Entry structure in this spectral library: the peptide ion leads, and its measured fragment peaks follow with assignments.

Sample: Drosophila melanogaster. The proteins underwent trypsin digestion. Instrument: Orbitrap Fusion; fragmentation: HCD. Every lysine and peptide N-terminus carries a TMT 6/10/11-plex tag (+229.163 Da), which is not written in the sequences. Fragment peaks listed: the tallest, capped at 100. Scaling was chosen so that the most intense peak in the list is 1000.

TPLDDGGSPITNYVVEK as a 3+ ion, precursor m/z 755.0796
> 124.0872 [126]
> 136.0759 [141] Y immonium
> 159.0919 [75]
> 175.1080 [83]
> 175.1191 [23]
> 176.1599 [26]
> 183.1494 [239] internal-PL-CO
> 211.1443 [103] internal-PL
> 215.1392 [31] internal-IT
> 216.0981 [141] internal-TN
> 230.1704 [435] cleaved tag
> 235.1441 [42] internal-YV-CO
> 248.1809 [58]
> 250.1188 [60] internal-NY-CO
> 258.1450 [32]
> 263.0698 [25]
> 263.1391 [23] internal-YV
> 278.1137 [41] internal-NY
> 286.1399 [169]
> 287.1919 [29]
> 294.1813 [192] y3-NH3(2+)
> 299.0987 [30]
> 303.2231 [49] a1
> 304.1505 [34]
> 312.1920 [107] internal-PIT
> 331.2181 [227] b1
> 334.1398 [34]
> 343.2544 [25]
> 365.2387 [28]
> 376.2759 [528] y1
> 377.1822 [30] internal-NYV
> 379.1614 [87] internal-TNY
> 393.2338 [109]
> 408.2241 [34]
> 414.7189 [33]
> 426.2350 [57] internal-PITN
> 428.2504 [27]
> 433.2081 [31]
> 442.2476 [255]
> 447.3132 [31]
> 456.7607 [31]
> 470.2570 [23]
> 470.7584 [541]
> 473.3286 [46]
> 477.7404 [47]
> 486.7455 [24]
> 487.3082 [58] y2-H2O
> 505.3188 [616] y2
> 512.2695 [34]
> 513.3030 [140]
> 513.3599 [25] a3
> 526.2672 [48]
> 527.3005 [303]
> 541.3553 [159] b3
> 569.8455 [29]
> 583.8428 [181]
> 589.2991 [56] internal-PITNY
> 603.3687 [47]
> 604.3876 [1000] y3
> 625.3613 [125]
> 634.3661 [46]
> 642.2740 [25]
> 643.3450 [35]
> 656.3825 [404] b4
> 674.3918 [46]
> 682.3829 [59]
> 691.3885 [135]
> 691.4431 [81]
> 703.4561 [512] y4
> 704.4197 [35]
> 732.4139 [266]
> 753.3987 [27] b5-H2O
> 771.4097 [268] b5
> 780.8921 [43]
> 781.3937 [64]
> 828.4318 [78] b6
> 841.9413 [30]
> 855.4927 [30]
> 866.5201 [118] y5
> 883.4903 [25]
> 885.4531 [139] b7
> 890.9435 [23]
> 899.4548 [58]
> 926.4789 [28]
> 936.4644 [40]
> 940.5108 [38]
> 944.4899 [139] a8
> 954.4744 [370] b8-H2O
> 972.4848 [598] b8
> 980.5629 [74] y6
> 1053.5951 [38]
> 1064.5842 [23] y7-NH3
> 1081.6104 [71] y7
> 1082.6138 [73] y7 M+1
> 1154.6266 [46] a10
> 1182.6218 [91] b10
> 1265.6591 [29] b11-H2O
> 1266.6630 [38] b11-H2O M+1
> 1397.7147 [27] b12
> 1398.7166 [41] b12 M+1
Posterior probability: 0.99

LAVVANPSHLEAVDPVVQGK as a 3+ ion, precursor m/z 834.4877
> 120.0806 [442]
> 136.0755 [85]
> 169.1334 [84]
> 175.1186 [129]
> 176.1593 [64]
> 186.0869 [56]
> 187.0709 [60]
> 188.1593 [66]
> 197.1282 [99]
> 212.1026 [89]
> 213.0866 [57]
> 226.1545 [164]
> 230.1696 [1000] cleaved tag
> 248.1801 [542]
> 251.1495 [76]
> 277.1173 [60]
> 301.2430 [120]
> 312.1545 [84] internal-VDP
> 315.2586 [87] a1
> 329.2377 [235]
> 341.1444 [110]
> 343.2533 [170] b1
> 370.7096 [67]
> 376.2746 [670] y1
> 414.2901 [187] b2
> 430.2845 [56]
> 433.2961 [289] y2
> 442.3214 [226]
> 466.7543 [86]
> 475.3431 [182]
> 504.3321 [57]
> 513.3584 [304] b3
> 536.8256 [55]
> 544.3275 [79] y3-NH3
> 545.8309 [138]
> 550.8231 [214] b9-H2O(2+)
> 553.3182 [56]
> 556.3642 [176]
> 558.3434 [167]
> 559.8281 [179] b9(2+)
> 561.3543 [335] y3
> 589.8598 [70]
> 592.3531 [109]
> 601.3595 [355]
> 604.3856 [294]
> 605.3808 [92]
> 612.4266 [372] b4
> 616.3704 [132] b10(2+)
> 658.3884 [239]
> 660.4229 [290] y4
> 671.3912 [442]
> 671.4274 [171]
> 676.4207 [70]
> 680.8911 [254] b11(2+)
> 681.3937 [301] b11(2+) M+1
> 683.4639 [390] b5
> 685.4084 [69]
> 703.4536 [176]
> 707.9254 [78]
> 716.4092 [111] b12(2+)
> 716.9117 [115] b12(2+) M+1
> 758.4465 [141]
> 769.5123 [67] a6
> 772.4752 [169]
> 777.4657 [70]
> 785.4335 [684]
> 797.5065 [638] b6
> 808.9710 [133]
> 823.4585 [66] b14(2+)
> 823.9586 [89] b14(2+) M+1
> 829.4966 [211]
> 832.4958 [117]
> 850.4903 [113]
> 856.5438 [767] y6
> 904.5060 [78]
> 932.5018 [189]
> 935.5433 [95]
> 946.5392 [67]
> 948.5698 [89]
> 963.5805 [186] b8-H2O
> 971.5709 [200] y7
> 976.5647 [190]
> 981.5913 [360] b8
> 991.5541 [60]
> 1000.0634 [131]
> 1033.5428 [69]
> 1043.5908 [226]
> 1044.5178 [58]
> 1049.5964 [65]
> 1050.0983 [120]
> 1054.5254 [118]
> 1061.5437 [588]
> 1070.6390 [76] y8
> 1141.6753 [88] y9
> 1174.6302 [112]
> 1178.7140 [82]
> 1182.5831 [69]
> 1229.7057 [66]
> 1270.7205 [90] y10
> 1315.7684 [122]
Posterior probability: 0.99

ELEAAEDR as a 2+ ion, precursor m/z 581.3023
> 136.0759 [56]
> 143.0818 [21] internal-AA
> 157.1086 [22] y1-H2O
> 158.0562 [54]
> 158.0926 [176] y1-NH3
> 158.1362 [16]
> 159.1333 [16]
> 173.0923 [16] internal-EA-CO
> 173.1498 [21]
> 175.1192 [1000] y1
> 175.1564 [22]
> 176.1598 [55]
> 186.1532 [28]
> 188.1598 [62]
> 193.0974 [27]
> 201.0873 [47] internal-EA
> 209.1036 [19]
> 212.1030 [15]
> 213.0870 [13]
> 215.1392 [15] internal-LE-CO
> 227.0664 [24] internal-ED-H2O
> 230.1136 [21]
> 230.1703 [474] cleaved tag
> 243.1340 [41] internal-LE
> 245.0769 [21] internal-ED
> 248.1810 [16]
> 255.1089 [43]
> 272.1243 [33] internal-EAA
> 273.1195 [166] y2-NH3
> 290.1460 [585] y2
> 301.1733 [14]
> 314.1712 [48] internal-LEA
> 316.1141 [21] internal-AED
> 321.1559 [25]
> 331.2180 [174] a1
> 333.6924 [26]
> 334.1939 [28]
> 336.6924 [14]
> 339.2343 [34]
> 341.1457 [19]
> 359.2129 [386] b1
> 366.1407 [19]
> 367.2291 [84]
> 378.1774 [31]
> 384.1515 [65]
> 385.2083 [17] internal-LEAA
> 387.1513 [19] internal-AAED
> 395.2035 [17]
> 402.1619 [38] y3-NH3
> 412.2390 [14]
> 419.1885 [29] y3
> 438.2664 [70]
> 444.3022 [69] a2
> 455.1884 [22]
> 472.2971 [215] b2
> 473.1991 [33] y4-NH3
> 477.2453 [16]
> 490.2258 [53] y4
> 494.2724 [231]
> 544.2366 [29] y5-NH3
> 551.3505 [25]
> 561.2631 [286] y5
> 572.2963 [55] precursor-H2O(2+)
> 573.3451 [105] a3
> 601.3400 [592] b3
> 610.3030 [16]
> 644.3823 [64] a4
> 654.3668 [20] b4-H2O
> 666.3780 [112]
> 667.3811 [180]
> 672.2966 [20] y6-H2O
> 672.3772 [581] b4
> 690.3060 [121] y6
> 715.4197 [75] a5
> 723.3874 [18]
> 725.4030 [18] b5-H2O
> 743.4144 [456] b5
> 766.4492 [16]
> 793.4214 [27]
> 794.4240 [73]
> 803.3901 [303] y7
> 822.4681 [16]
> 823.4715 [50]
> 844.4625 [82] a6
> 872.4572 [279] b6
> 914.4211 [32]
> 915.4996 [17]
> 931.4836 [46]
> 932.4327 [111]
> 969.4786 [14] b7-H2O
> 985.5007 [13]
> 986.4449 [68]
> 986.4963 [22]
> 987.4886 [263] b7
> 989.4535 [65]
> 1002.5198 [106]
> 1003.4690 [264]
> 1003.5215 [162]
> 1004.4694 [549]
> 1006.4769 [454]
Posterior probability: 0.99